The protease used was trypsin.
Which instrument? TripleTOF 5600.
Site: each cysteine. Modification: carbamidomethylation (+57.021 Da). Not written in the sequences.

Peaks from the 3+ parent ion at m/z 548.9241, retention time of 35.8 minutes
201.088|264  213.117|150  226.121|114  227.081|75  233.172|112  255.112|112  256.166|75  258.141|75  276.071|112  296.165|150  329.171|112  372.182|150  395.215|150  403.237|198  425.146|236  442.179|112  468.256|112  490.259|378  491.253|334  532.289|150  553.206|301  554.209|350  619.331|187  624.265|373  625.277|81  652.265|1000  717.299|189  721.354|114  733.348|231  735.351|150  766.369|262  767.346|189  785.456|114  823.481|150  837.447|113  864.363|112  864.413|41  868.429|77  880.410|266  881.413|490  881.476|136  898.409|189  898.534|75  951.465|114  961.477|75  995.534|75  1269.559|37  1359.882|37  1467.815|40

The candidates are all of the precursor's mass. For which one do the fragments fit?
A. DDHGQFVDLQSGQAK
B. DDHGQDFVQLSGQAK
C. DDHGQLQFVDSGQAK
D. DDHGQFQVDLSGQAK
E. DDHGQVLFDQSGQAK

E - DDHGQVLFDQSGQAK.

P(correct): 99%
Labelled peaks: y4 403.24, b4 425.15, y5 490.26, b5 553.21, b6 652.27, y7 733.35, y8 880.41